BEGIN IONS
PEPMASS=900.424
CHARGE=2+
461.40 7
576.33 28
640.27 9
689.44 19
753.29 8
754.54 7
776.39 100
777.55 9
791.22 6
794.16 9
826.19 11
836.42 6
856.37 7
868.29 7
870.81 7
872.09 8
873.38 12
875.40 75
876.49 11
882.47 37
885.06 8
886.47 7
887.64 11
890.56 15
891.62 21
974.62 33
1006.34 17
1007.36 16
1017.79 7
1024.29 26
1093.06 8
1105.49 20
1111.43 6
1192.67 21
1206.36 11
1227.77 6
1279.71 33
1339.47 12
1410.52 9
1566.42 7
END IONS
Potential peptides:
1. MGSNMSSMVVSIDNLSK [99%]
Modified residues: none; Backbone bonds with an ion: 11 of 16; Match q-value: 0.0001; Observed mass: 1798.833 Da; Residues the ladder does not order: M1-N4, N14-L15, S16-K17
Interpreted peaks: y4 at 461.40, y5 at 576.33, y6 at 689.44, y7 at 776.39, y8 at 875.40, y9 at 974.62, y10 at 1105.49, y11 at 1192.67, y12 at 1279.71, y12^2 at 640.27, y13 at 1410.52, b8 at 826.19, b10 at 1024.29, b11 at 1111.43, b13 at 1339.47, b15 at 1566.42, b10-H2O at 1006.34, b12-H2O at 1206.36, precursor-H2O^2 at 891.62, y7 isotope at 777.55, y8 isotope at 876.49

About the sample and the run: Organisms in this study: Bathymodiolus thermophilus and Bathymodiolus azoricus. Conditions of this sample: material: gill tissue. Proteolysis: trypsin. Fragments were measured at unit resolution, so match them within 0.5 m/z.